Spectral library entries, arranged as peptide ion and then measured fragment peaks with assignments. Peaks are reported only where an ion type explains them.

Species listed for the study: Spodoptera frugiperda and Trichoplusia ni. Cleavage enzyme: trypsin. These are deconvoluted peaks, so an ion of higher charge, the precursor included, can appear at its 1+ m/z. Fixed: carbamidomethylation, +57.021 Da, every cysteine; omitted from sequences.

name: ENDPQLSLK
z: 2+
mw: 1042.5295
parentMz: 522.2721
m/z	I	assignment
129.102	279	y1-H2O
130.086	236	y1-NH3
147.113	490	y1
173.128	99	internal LS-CO
185.092	110	internal DP-CO
198.123	41	internal PQ-CO
201.123	65	internal LS
213.087	37	internal DP
226.082	516	b2-H2O
226.118	503	internal PQ
230.077	37	internal ND
244.094	38	b2
260.197	166	y2
339.202	133	internal PQL
341.108	98	b3-H2O
341.146	55	internal DPQ
347.228	444	y3
426.236	116	internal PQLS
438.160	72	b4-H2O
455.185	39	internal NDPQ
460.313	320	y4
539.318	55	internal PQLSL
570.361	40	y5-H2O
571.345	169	y5-NH3
588.371	138	y5
668.398	82	y6-NH3
685.423	999	y6
800.451	91	y7
P(correct): 99%

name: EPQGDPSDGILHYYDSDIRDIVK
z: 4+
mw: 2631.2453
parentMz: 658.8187
m/z	I	assignment
110.072	428	imm. H
129.102	365	y1-H2O
130.086	391	y1-NH3
136.076	379	imm. Y
147.113	461	y1
157.097	178	internal PS-CO
185.092	145	internal PS
186.087	75	internal QG
199.108	83	a2
201.124	199	internal DI-CO
209.092	479	b2-H2O
226.119	84	internal PQ
229.118	259	internal DI
246.182	95	y2
251.151	136	internal LH
300.118	132	internal DPS
301.113	220	internal QGD
328.187	129	internal DIV
337.151	691	b3-H2O
357.140	102	internal GDPS
359.265	76	y3
414.213	71	internal LHY
470.228	73	internal PSDGI
498.304	90	internal IRDI
743.477	999	y6
945.541	299	y8
1060.566	137	y9
1223.629	261	y10
1386.693	389	y11
1523.748	394	y12
1636.835	256	y13
1806.938	228	y15
1921.971	209	y16
2008.997	451	y17
2106.050	431	y18
P(correct): 99%

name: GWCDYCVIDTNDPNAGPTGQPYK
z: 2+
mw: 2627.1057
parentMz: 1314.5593
m/z	I	assignment
129.102	65	y1-H2O
130.086	46	y1-NH3
133.043	219	imm. C(cam)
136.076	82	imm. Y
147.113	120	y1
159.092	129	imm. W
216.114	78	a2
232.111	59	internal CV-CO
233.129	137	internal PY-CO
244.108	237	b2
260.107	102	internal CV
261.123	108	internal PY
276.065	356	internal CD
310.176	123	y2
324.101	101	internal YC
384.188	107	internal PTGQ
404.139	139	b3
407.229	678	y3
423.170	75	internal YCV
439.128	272	internal CDY
462.142	66	internal WCD
518.261	72	y4-NH3
519.165	119	b4
592.311	128	y5
599.160	68	internal CDYC
654.231	91	a5
682.227	128	b5
790.410	289	y7
842.258	64	b6
847.431	455	y8
913.336	43	a7
918.472	164	y9
941.323	71	b7
1032.512	50	y10
1112.542	118	y11-NH3
1129.564	999	y11
1244.596	106	y12
1358.640	68	y13
1459.684	118	y14
1574.711	183	y15
1687.791	141	y16
1786.864	43	y17
P(correct): 99%